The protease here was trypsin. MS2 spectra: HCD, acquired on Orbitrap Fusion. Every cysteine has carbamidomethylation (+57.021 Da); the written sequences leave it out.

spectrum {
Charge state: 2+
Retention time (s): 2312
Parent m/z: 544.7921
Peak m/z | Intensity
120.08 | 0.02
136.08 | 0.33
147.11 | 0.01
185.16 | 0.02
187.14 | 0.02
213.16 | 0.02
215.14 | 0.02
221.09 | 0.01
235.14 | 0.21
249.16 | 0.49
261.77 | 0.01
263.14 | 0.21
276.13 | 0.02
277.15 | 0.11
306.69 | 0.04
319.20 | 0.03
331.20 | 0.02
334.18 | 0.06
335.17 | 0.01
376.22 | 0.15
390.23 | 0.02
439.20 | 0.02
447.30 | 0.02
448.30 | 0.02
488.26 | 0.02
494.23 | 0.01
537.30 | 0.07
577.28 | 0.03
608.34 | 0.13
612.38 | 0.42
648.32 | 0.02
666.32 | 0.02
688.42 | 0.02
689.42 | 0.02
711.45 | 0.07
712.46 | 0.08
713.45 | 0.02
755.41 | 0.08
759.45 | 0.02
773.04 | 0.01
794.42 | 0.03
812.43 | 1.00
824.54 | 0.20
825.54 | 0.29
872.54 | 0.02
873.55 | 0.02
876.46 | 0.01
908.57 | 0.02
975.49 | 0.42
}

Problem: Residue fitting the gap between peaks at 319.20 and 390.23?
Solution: The match is alanine (A): gap 71.03, residue mass 71.04.

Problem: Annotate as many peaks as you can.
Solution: 147.11 -> y1; 319.20 -> y3; 390.23 -> y4; 537.30 -> y5; 608.34 -> y6; 755.41 -> y7; 812.43 -> y8; 975.49 -> y9; 488.26 -> y9^2+; 277.15 -> b2; 334.18 -> b3; 794.42 -> y8-H2O; 249.16 -> a2; 221.09 -> int. YG; 276.13 -> int. GFA; 439.20 -> int. YGFA; 120.08 -> Imm-F; 136.08 -> Imm-Y

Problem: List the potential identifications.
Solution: IYGFAFATAK [confident]
Another precursor seems to contribute: YVLVPLVQR [z=2] - 263.14 -> b2; 376.22 -> b3; 612.38 -> y5; 711.45 -> y6; 824.54 -> y7